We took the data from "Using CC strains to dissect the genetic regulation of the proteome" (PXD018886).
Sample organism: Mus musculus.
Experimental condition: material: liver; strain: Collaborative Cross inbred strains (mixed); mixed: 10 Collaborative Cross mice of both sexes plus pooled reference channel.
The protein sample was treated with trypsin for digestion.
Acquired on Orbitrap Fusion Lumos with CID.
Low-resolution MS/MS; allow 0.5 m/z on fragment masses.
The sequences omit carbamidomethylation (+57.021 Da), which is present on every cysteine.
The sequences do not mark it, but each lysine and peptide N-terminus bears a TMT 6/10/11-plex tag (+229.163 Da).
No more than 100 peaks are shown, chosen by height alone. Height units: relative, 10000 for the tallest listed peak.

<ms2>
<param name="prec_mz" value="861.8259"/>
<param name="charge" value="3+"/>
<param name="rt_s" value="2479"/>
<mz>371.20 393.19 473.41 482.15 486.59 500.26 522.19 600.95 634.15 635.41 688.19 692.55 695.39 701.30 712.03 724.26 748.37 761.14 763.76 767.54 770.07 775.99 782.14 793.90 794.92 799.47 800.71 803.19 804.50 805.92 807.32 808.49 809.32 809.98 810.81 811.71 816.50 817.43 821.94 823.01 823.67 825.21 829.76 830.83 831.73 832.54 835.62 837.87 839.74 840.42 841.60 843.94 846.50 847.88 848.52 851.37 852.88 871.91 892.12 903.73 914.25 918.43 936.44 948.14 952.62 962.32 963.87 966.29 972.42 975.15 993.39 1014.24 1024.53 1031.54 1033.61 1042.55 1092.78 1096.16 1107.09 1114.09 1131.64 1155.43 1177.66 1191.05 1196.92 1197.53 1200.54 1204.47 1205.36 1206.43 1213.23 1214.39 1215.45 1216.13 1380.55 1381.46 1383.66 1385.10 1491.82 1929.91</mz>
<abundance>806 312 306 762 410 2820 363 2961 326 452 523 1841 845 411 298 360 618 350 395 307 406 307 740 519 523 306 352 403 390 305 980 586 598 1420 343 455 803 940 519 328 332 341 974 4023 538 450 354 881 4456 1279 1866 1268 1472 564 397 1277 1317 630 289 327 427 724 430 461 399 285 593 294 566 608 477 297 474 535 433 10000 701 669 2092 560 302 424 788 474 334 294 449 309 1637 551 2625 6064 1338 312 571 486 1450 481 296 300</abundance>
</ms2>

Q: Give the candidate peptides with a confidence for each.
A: YELIKYDVEKDEPVR [0.99]

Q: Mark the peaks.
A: y3 (371.20); y4 (500.26); y6 (972.42); y8 (1200.54); y8 2+ (600.95); y11 2+ (918.43); y12 2+ (975.15); y13 2+ (1031.54); y14 2+ (1096.16); b1 (393.19); b2 (522.19); b3 (635.41); b4 (748.37); b7 (1383.66); b7 2+ (692.55); b11 2+ (1042.55); b11 3+ (695.39); b12 2+ (1107.09); b14 2+ (1205.36)